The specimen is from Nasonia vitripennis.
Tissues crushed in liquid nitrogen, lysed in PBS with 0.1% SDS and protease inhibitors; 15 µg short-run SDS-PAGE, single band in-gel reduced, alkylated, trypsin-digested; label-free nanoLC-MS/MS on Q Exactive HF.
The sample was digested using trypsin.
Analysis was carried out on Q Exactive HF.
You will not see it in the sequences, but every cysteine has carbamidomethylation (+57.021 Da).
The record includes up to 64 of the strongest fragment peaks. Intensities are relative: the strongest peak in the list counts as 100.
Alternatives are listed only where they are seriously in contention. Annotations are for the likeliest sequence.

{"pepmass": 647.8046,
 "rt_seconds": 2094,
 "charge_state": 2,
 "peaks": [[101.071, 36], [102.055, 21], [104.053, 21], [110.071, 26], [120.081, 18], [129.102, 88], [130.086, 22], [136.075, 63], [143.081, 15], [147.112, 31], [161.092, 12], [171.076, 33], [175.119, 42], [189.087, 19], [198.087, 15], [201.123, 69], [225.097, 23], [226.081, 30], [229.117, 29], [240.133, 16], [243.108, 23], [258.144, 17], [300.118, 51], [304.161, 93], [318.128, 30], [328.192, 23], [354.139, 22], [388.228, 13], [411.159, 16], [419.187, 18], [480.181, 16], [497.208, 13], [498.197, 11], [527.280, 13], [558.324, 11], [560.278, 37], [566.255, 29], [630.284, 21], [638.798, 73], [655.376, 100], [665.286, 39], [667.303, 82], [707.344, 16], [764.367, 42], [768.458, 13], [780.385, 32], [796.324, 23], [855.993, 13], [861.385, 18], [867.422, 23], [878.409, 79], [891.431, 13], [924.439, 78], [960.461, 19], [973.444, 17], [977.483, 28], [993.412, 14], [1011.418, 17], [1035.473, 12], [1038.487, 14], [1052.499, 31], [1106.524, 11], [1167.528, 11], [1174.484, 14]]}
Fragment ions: 175.119 y1; 304.161 y2; 419.187 y3; 566.255 y4; 667.303 y5; 780.385 y6; 867.422 y7; 924.439 y8; 1052.499 y9; 243.108 b2; 1035.473 y9-NH3; 225.097 b2-H2O; 226.081 b2-NH3; 354.139 b3-NH3; 411.159 b4-NH3; 497.208 b5-H2O; 498.197 b5-NH3; 101.071 a1; 638.798 prec-H2O++; 240.133 GSI-H2O internal; 258.144 GSI internal; 102.055 immonium E; 120.081 immonium F
Candidate: QNQGSITFDER (0.99)
Formula: C53H83N17O21; Precursor error: -0.2 ppm; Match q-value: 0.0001; Precursor neutral mass: 1293.595 Da; Stretches of unproven order: Q1-N2